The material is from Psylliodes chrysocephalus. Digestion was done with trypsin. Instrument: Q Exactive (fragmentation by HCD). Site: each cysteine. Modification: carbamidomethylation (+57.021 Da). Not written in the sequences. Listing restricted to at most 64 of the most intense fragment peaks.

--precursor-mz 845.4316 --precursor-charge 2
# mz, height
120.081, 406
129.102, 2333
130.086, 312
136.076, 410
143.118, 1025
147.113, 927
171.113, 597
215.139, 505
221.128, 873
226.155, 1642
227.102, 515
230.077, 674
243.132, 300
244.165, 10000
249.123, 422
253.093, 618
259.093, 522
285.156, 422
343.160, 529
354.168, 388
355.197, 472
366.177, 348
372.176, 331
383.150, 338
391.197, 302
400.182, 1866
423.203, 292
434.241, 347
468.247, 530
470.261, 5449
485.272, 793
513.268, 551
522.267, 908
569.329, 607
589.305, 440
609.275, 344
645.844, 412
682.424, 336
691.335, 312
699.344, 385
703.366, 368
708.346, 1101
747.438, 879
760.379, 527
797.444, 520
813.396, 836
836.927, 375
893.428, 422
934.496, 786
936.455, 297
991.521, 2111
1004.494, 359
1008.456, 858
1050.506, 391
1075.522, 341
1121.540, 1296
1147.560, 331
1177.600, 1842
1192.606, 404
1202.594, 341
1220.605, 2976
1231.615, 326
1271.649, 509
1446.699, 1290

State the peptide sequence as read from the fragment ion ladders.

In neutral form, the 2+ precursor at m/z 845.4316 has a mass of 1688.849 Da.

y series (read from the C-terminus; start 19.018, water plus a proton):
y1 147.113: +128.095 = K
y2 244.165: +97.052 = P
y4 470.261: +226.096 = a gap that may be E + P (this step gives no order)
y5 569.329: +99.068 = V
y7 797.444: +228.115 = a gap that may be D + L/I, or E + V (this step gives no order)
y8 934.496: +137.052 = H
y9 991.521: +57.025 = G
y10 1177.600: +186.079 = W
Last y ion to MH+: 512.26 = a gap of unknown composition

b ions read from the N-terminal end; the starting point is a proton (1.007):
b2 171.113: +170.106 = a gap that may be A + V, or G + L/I (this step gives no order)
b3 285.156: +114.043 = N
b4 400.182: +115.026 = D
b5 513.268: +113.086 = L/I
b6 699.344: +186.076 = W
b8 893.428: +194.084 = a gap that may be G + H (this step gives no order)
b9 1008.456: +115.028 = D
b10 1121.540: +113.084 = L/I
b11 1220.605: +99.065 = V
b13 1446.699: +226.094 = a gap that may be E + P (this step gives no order)
Gap from the last b ion to MH+ - H2O: 225.15 = a gap that may be K + P (this step gives no order)

Combined: <170.106>NDLWGHDLV<226.094>PK. These steps give only the mass of each gap. L stands for leucine or isoleucine, which have the same mass.

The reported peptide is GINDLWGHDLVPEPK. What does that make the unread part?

170.106 = GI (calculated 170.106)
226.094 = PE (calculated 226.095)
Its calculated mass is 1688.852 Da, and the precursor gives 1688.849.

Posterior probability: 99%
Marked peaks:
  147.113 y1
  244.165 y2
  470.261 y4
  569.329 y5
  797.444 y7
  934.496 y8
  991.521 y9
  1177.600 y10
  589.305 y10^2
  645.844 y11^2
  703.366 y12^2
  760.379 y13^2
  171.113 b2
  285.156 b3
  400.182 b4
  513.268 b5
  699.344 b6
  893.428 b8
  1008.456 b9
  1121.540 b10
  1220.605 b11
  1446.699 b13
  129.102 y1-H2O
  130.086 y1-NH3
  226.155 y2-H2O
  355.197 y3-H2O
  1202.594 b11-H2O
  143.118 a2
  485.272 a5
  1192.606 a11
  836.927 precursor-NH3^2
  227.102 internal PE
  230.077 internal ND
  253.093 internal HD
  343.160 internal IND
  366.177 internal HDL